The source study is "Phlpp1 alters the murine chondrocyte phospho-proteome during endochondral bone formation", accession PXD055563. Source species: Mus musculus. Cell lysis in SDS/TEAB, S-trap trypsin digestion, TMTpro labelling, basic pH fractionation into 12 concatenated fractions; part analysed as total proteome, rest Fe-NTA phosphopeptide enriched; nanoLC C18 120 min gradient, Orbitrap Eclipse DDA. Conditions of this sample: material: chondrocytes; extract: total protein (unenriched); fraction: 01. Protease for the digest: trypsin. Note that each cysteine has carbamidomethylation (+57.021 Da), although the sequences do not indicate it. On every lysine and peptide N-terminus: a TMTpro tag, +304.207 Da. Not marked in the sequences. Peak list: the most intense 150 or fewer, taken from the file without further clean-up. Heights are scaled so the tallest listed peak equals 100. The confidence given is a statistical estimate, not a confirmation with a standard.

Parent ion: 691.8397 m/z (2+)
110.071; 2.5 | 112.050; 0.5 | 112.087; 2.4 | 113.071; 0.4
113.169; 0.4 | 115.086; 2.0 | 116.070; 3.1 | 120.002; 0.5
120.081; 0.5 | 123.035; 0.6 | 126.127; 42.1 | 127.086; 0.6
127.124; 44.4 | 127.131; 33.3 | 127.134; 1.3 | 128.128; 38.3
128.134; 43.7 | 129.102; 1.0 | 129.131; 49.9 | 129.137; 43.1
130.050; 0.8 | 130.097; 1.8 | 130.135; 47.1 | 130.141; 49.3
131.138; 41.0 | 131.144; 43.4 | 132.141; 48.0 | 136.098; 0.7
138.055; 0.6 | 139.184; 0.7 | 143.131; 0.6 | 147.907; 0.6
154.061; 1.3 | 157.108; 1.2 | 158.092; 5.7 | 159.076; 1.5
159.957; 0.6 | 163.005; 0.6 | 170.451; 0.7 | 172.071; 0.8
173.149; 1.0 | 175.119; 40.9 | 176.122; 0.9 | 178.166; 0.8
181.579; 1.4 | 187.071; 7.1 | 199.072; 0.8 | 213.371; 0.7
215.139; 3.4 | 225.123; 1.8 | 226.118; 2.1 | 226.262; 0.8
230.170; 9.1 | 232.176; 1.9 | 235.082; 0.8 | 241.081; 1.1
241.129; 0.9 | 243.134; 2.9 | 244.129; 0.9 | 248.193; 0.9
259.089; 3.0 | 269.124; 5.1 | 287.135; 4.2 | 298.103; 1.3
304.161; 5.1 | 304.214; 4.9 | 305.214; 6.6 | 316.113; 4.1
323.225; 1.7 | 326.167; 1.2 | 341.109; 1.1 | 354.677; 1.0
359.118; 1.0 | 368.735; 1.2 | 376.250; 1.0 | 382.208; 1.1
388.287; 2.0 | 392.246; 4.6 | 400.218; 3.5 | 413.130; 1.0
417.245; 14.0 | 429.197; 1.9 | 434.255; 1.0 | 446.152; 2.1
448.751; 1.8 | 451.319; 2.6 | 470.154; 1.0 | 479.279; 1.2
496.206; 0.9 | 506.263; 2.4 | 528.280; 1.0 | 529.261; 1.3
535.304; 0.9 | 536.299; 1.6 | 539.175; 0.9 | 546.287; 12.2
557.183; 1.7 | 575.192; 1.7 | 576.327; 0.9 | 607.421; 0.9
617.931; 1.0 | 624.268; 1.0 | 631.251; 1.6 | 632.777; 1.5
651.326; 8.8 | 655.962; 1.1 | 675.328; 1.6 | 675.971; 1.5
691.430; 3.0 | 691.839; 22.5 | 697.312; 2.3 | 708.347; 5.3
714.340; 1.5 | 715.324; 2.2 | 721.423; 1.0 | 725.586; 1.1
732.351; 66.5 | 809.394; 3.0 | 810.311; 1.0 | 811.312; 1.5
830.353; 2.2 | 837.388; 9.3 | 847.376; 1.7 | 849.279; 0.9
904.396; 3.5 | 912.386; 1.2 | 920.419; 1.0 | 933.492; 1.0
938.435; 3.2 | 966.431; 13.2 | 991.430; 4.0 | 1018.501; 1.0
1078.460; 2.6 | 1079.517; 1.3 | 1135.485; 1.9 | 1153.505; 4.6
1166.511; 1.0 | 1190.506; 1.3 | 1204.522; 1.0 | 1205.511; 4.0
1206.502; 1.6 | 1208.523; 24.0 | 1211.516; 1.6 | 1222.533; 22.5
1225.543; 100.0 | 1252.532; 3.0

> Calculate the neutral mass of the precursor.
The calculation (m/z − 1.00728) × 2 returns 1381.665 Da.

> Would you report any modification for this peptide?
None to report.

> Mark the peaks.
y1: 175.119
y2: 304.161
y3: 417.245
y4: 546.287
y5: 675.328
y6: 732.351
y7: 847.376
y8: 904.396
y9: 991.430
b1: 392.246
b2: 479.279
b3: 536.299
b4: 651.326
b5: 708.347
b6: 837.388
b7: 966.431
b8: 1079.517
y1-18: 157.108
y1-17: 158.092
y2-17: 287.135
y3-17: 400.218
y4-18: 528.280
y4-17: 529.261
y6-18: 714.340
y6-17: 715.324
y7-17: 830.353
a6: 809.394
a7: 938.435
parent^2: 691.839
int. GE-28: 159.076
int. GE: 187.071
int. EL-28: 215.139
int. EL-18: 225.123
int. EL: 243.134
int. GEE-18: 298.103
int. GEE: 316.113
int. GDGE: 359.118
int. GEEL: 429.197
immonium R-17: 112.087
intact tag: 305.214
tag reporter: 126.127
tag reporter: 127.124
tag reporter: 127.131
tag reporter: 127.134
tag reporter: 128.128
tag reporter: 128.134
tag reporter: 129.131
tag reporter: 129.137
tag reporter: 130.135
tag reporter: 130.141
tag reporter: 131.138
tag reporter: 131.144
tag reporter: 132.141
y1 iso1: 176.122

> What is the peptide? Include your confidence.
SSGDGEELER
Match probability: 0.99